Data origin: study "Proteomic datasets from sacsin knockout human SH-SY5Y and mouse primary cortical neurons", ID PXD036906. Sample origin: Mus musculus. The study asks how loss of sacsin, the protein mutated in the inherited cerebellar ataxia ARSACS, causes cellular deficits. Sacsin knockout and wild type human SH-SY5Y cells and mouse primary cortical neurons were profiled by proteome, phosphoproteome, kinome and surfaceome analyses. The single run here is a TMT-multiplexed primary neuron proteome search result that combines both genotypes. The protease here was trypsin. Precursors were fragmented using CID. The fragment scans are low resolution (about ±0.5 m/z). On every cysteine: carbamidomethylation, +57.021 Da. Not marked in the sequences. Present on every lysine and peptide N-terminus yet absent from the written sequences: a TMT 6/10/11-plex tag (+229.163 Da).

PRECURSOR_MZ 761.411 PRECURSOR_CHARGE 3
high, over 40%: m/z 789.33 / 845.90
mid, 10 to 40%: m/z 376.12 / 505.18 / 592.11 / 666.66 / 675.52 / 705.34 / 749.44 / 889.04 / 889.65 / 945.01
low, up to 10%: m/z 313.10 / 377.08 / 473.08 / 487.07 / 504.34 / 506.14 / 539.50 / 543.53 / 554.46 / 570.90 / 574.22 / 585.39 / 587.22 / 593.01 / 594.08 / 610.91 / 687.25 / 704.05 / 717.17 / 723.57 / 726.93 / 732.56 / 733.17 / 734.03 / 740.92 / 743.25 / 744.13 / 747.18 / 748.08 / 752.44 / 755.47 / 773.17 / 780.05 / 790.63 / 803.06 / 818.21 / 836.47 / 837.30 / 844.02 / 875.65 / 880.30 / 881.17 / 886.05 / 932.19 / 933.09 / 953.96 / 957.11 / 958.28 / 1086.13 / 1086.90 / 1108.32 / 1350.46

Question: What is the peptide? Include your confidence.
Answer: EDIDAAIETYNLLSEK
Posterior probability: 0.99

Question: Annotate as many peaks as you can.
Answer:
m/z 376.12: y1
m/z 505.18: y2
m/z 592.11: y3
m/z 705.34: y4
m/z 818.21: y5
m/z 587.22: b3
m/z 773.17: b5
m/z 543.53: b8++
m/z 1350.46: b10
m/z 675.52: b10++
m/z 789.33: b12++
m/z 845.90: b13++
m/z 889.65: b14++
m/z 487.07: y2-H2O
m/z 574.22: y3-H2O
m/z 687.25: y4-H2O
m/z 666.66: b10-H2O++
m/z 945.01: b15-H2O++
m/z 377.08: y1 13C
m/z 506.14: y2 13C
m/z 593.01: y3 13C